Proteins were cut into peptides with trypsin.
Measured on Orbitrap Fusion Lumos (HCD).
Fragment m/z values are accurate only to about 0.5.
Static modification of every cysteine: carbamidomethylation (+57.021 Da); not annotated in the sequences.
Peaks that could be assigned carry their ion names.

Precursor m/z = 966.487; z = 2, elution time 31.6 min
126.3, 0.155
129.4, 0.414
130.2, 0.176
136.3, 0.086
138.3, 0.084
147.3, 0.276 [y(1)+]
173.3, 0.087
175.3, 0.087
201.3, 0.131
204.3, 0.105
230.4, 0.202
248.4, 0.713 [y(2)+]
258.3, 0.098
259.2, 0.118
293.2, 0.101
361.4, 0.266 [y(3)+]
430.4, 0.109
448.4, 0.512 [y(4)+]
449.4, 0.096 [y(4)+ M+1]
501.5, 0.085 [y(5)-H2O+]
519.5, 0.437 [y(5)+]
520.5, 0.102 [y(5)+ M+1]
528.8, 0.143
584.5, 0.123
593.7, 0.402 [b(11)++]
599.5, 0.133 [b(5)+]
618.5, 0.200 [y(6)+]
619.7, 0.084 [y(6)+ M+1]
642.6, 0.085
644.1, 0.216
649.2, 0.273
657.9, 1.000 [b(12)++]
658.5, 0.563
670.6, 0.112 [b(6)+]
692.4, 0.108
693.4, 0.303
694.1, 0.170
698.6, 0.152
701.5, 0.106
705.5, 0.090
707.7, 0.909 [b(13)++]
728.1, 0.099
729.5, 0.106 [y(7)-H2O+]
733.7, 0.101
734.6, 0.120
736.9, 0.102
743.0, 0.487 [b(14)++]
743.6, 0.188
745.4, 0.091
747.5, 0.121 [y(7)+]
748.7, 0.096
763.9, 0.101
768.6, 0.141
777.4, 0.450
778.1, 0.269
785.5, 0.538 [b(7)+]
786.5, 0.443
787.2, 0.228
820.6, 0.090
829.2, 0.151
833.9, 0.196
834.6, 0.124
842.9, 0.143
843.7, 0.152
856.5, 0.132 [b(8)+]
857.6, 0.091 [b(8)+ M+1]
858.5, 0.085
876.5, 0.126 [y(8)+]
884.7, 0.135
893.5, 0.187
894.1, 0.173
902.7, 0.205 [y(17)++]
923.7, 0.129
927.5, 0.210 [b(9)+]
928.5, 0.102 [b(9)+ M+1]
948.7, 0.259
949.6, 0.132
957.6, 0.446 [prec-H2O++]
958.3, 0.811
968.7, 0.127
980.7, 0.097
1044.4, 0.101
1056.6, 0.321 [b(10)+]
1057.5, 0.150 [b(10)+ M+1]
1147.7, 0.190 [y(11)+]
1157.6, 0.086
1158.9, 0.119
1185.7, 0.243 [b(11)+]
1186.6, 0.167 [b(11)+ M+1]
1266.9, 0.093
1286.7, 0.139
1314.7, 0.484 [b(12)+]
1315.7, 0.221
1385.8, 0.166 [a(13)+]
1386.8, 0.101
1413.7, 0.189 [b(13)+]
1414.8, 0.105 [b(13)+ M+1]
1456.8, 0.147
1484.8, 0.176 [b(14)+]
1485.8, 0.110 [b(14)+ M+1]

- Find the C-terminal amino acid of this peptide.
  Lysine, i.e. K.

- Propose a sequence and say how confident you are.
  KANERADAAEEEVASLTK
Probability correct: 0.99